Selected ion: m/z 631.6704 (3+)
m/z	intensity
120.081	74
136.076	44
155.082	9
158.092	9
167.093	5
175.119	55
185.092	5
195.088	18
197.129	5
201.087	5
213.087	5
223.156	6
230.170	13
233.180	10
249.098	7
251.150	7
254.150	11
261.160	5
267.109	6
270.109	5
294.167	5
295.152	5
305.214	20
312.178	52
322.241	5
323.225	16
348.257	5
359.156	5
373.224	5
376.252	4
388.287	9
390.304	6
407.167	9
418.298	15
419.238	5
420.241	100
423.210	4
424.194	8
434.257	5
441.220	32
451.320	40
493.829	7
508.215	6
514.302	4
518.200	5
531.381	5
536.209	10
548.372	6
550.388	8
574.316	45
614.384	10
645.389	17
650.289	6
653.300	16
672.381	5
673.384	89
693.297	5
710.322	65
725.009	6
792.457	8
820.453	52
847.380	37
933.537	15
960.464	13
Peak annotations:
- y1 +R, 175.119
- y2 +H, 312.178
- y3 +E, 441.220
- y5 +PD, 653.300
- y6 +G, 710.322
- y7 +H, 847.380
- y7^2+, 424.194
- y8 +I, 960.464
- b1 +[+304.2071]-D, 420.241
- b3 +PG, 574.316
- b4 +V, 673.384
- b5 +F, 820.453
- b6 +L, 933.537
- y1-17, 158.092
- y2-18, 294.167
- y2-17, 295.152
- y3-18, 423.210
- y6-17, 693.297
- a4, 645.389
- a5, 792.457
- int PG, 155.082
- int HG-28, 167.093
- int PD-28, 185.092
- int HG, 195.088
- int PD, 213.087
- int IH-28, 223.156
- int EH-18, 249.098
- int IH, 251.150
- int PGV, 254.150
- int FL, 261.160
- int EH, 267.109
- int GPD, 270.109
- int HGPD, 407.167
- int PGVFL, 514.302
- imm F, 120.081
- tag ion, 305.214
Top candidate: [+304.2071]-DPGVFLIHGPDEHR
Reliability: 0.99
Other candidates: none
PTMs: a TMTpro tag on the N-terminus | Mass error: +1.5 ppm | Cleavages seen: 11 of 13 | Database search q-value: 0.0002 | Measured neutral mass: 1891.989 Da | Residues whose order the peaks leave open: P2-G3, P10-D11

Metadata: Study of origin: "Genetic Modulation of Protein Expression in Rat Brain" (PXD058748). The sample was obtained from Rattus norvegicus. Digestion enzyme: trypsin. Setup: Orbitrap Fusion, HCD.